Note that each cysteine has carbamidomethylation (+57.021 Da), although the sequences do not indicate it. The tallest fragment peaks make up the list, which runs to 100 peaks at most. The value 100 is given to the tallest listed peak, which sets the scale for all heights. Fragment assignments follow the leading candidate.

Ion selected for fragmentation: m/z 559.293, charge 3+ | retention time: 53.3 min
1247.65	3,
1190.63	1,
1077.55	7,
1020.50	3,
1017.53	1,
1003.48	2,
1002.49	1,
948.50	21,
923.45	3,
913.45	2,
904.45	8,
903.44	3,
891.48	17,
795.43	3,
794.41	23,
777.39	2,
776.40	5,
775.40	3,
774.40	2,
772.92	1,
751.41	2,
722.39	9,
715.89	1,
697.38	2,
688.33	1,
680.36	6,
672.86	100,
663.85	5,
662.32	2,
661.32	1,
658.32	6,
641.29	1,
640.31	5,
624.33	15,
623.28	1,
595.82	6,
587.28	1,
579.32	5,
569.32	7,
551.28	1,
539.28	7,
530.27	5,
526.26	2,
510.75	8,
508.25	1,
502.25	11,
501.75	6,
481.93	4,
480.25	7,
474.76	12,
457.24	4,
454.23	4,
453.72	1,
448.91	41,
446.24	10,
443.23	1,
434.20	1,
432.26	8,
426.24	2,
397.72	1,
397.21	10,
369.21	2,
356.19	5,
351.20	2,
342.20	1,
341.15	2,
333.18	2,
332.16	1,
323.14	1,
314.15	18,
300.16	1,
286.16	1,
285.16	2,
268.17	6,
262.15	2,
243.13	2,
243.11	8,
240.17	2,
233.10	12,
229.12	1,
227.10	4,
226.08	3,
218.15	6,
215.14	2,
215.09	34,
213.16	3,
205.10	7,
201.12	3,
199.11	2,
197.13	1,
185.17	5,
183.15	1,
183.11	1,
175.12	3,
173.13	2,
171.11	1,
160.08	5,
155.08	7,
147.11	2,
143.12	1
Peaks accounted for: 175.12 y1+, 262.15 y2+, 432.26 y4+, 569.32 y5+, 285.16 y5++, 697.38 y6+, 397.72 y7++, 891.48 y8+, 446.24 y8++, 948.50 y9+, 474.76 y9++, 1077.55 y10+, 539.28 y10++, 1190.63 y11+, 595.82 y11++, 1247.65 y12+, 624.33 y12++, 672.86 y13++, 448.91 y13+++, 722.39 y14++, 481.93 y14+++, 772.92 y15++, 233.10 b2+, 332.16 b3+, 530.27 y10-H2O++, 663.85 y13-H2O++, 215.09 b2-H2O+, 314.15 b3-H2O+, 205.10 a2+, 143.12 GL-CO internal, 155.08 PG internal, 171.11 GL internal, 173.13 TV-CO internal, 183.11 TV-H2O internal, 197.13 VP internal, 201.12 TV internal, 215.14 LE-CO internal, 243.13 LE internal, 268.17 PGL internal, 300.16 GLE internal, 397.21 PGLE internal, 454.23 PGLEG internal, 551.28 PGLEGP internal
Peptide candidates:
- MTVPGLEGPPQHGLSR, 0.99
Molecular formula: C72H118N22O22S; Calculated mass: 1674.8512 Da; Matched intensity: 67%; Backbone bonds with an ion: 14 of 15; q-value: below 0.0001; Observed mass: 1674.857 Da
Likely also present: VLELEEEVR (2+), giving 213.16 b2+, 342.20 b3+, 661.32 y5+, 774.40 y6+, 903.44 y7+

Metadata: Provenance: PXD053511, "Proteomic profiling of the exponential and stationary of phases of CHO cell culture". The specimen is from Cricetulus griseus. Peptides were generated by digestion with trypsin. Setup: Orbitrap Eclipse, HCD.